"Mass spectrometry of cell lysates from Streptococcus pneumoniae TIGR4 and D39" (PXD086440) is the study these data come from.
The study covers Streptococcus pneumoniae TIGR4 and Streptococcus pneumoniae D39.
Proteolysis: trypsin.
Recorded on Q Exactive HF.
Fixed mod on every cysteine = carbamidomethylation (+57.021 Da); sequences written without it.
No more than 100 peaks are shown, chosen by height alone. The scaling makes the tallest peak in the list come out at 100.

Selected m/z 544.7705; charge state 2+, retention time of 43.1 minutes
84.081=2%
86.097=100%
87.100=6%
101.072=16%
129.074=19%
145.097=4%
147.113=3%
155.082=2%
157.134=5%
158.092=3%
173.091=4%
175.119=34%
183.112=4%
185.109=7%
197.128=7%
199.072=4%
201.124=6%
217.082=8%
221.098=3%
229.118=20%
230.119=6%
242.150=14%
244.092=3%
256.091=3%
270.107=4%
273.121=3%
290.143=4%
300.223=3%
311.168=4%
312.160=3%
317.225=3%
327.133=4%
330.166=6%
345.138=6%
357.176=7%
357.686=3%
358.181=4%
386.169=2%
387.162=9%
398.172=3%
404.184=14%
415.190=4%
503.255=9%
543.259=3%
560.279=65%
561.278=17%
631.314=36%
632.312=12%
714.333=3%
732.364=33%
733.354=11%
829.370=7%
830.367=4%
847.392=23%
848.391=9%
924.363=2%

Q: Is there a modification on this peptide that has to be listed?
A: No, there is none to report.

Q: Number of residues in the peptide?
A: 11 residues in total.

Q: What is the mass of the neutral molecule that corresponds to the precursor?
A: 1087.526 Da, i.e. (m/z − 1.00728) × 2.

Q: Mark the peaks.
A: 175.119 [y1 +R], 290.143 [y2 +D], 404.184 [y3 +N], 503.255 [y4 +V], 560.279 [y5 +G], 631.314 [y6 +A], 732.364 [y7 +T], 847.392 [y8 +D], 242.150 [b3 +GAL], 357.176 [b4 +D], 158.092 [y1-NH3], 273.121 [y2-NH3], 387.162 [y3-NH3], 357.686 [y7-H2O^2], 829.370 [y8-H2O], 415.190 [y8-H2O^2], 101.072 [a2], 145.097 [internal-TA-CO], 155.082 [internal-TA-H2O], 173.091 [internal-TA], 199.072 [internal-DT-H2O], 201.124 [internal-LD-CO], 217.082 [internal-DT], 229.118 [internal-LD], 330.166 [internal-LDT], 345.138 [internal-DTAG], 386.169 [internal-GVND], 86.097 [imm(L/I)], 87.100 [imm(L/I) iso1], 230.119 [internal-LD iso1], 561.278 [y5 iso1], 632.312 [y6 iso1], 830.367 [y8-H2O iso1], 848.391 [y8 iso1]

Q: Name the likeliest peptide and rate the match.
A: GALDTAGVNDR
Estimated confidence: 99%
Not ruled out: none